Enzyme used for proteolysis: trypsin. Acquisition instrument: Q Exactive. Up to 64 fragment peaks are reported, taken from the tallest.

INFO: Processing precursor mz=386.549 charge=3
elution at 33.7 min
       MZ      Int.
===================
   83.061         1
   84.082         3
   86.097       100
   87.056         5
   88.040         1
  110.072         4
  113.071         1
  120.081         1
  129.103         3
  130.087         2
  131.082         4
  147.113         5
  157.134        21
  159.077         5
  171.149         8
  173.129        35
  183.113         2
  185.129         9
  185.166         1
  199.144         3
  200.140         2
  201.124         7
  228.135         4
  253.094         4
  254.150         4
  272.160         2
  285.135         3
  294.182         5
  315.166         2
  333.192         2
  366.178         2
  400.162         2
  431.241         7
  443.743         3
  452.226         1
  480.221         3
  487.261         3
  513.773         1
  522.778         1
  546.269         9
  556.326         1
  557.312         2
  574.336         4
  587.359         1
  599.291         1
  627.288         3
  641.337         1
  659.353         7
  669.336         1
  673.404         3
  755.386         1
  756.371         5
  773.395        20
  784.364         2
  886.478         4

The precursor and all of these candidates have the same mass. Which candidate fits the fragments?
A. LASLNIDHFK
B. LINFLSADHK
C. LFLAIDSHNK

LASLNIDHFK, listed as A.

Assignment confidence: secure
Matched peaks: 84.08 is imm. K-NH3, 86.10 is imm. L/I, 87.06 is imm. N, 88.04 is imm. D, 110.07 is imm. H, 120.08 is imm. F, 129.10 is y1-H2O, 130.09 is y1-NH3, 131.08 is internal AS-CO, 147.11 is y1, 157.13 is a2, 159.08 is internal AS, 173.13 is internal SL-CO, 183.11 is internal SL-H2O, 185.13 is b2, 200.14 is internal LN-CO, 201.12 is internal SL, 228.14 is internal LN, 253.09 is internal DH, 254.15 is b3-H2O, 272.16 is b3, 285.14 is internal HF, 294.18 is y2, 315.17 is internal SLN, 366.18 is internal IDH, 400.16 is internal DHF, 431.24 is y3, 443.74 is y7^2, 480.22 is internal NIDH, 487.26 is y8^2, 513.77 is y9-H2O^2, 522.78 is y9^2, 546.27 is y4, 641.34 is y5-H2O, 659.35 is y5, 755.39 is y6-H2O, 756.37 is y6-NH3, 773.40 is y6, 886.48 is y7